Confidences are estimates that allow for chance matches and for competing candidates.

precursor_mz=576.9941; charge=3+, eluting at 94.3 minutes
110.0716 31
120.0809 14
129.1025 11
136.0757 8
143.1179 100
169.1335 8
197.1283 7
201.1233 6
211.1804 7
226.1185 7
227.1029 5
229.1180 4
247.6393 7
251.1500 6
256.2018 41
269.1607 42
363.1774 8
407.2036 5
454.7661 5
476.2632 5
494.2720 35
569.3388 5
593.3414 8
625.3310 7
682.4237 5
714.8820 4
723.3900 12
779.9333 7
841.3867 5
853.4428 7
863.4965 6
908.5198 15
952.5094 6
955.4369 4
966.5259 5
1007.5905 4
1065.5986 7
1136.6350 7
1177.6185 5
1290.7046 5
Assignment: (+57.02)-LLERLPEVEVPQHL
How sure: high, 85%
Also possible: none found
Modified residues: carbamidomethylation on the N-terminus
Molecular formula: C78H129N21O23
Monoisotopic mass: 1727.9570 Da
Precursor error: +2.0 ppm
Protein's organism: Homo sapiens
Measured neutral mass: 1727.960 Da
Order taken from the database: E3-R4, P6-E7, P11-Q12, H13-L14
Matched peaks:
269.1607,y2
494.2720,y4
247.6393,y4++
593.3414,y5
723.3900,y12++
779.9333,y13++
569.3388,b4
682.4237,b5
908.5198,b7
454.7661,b7++
1007.5905,b8
1136.6350,b9
251.1500,y2-H2O
476.2632,y4-H2O
714.8820,y12-NH3++
143.1179,a1
256.2018,a2
169.1335,int(VP-CO)
197.1283,int(VP)
201.1233,int(EV-CO)
226.1185,int(PQ)
227.1029,int(PE)
229.1180,int(EV)
363.1774,int(PQH)
110.0716,Imm-H

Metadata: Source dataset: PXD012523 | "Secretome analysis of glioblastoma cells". The sample analysed here came from Homo sapiens. Sample details: strain: LN308 glioblastoma cell line; material: conditioned medium (secretome); medium: serum-free DMEM; extract: ethanol-precipitated proteins, tryptic digest. enzyme=trypsin. The spectra come from Q Exactive, and fragmentation was by HCD.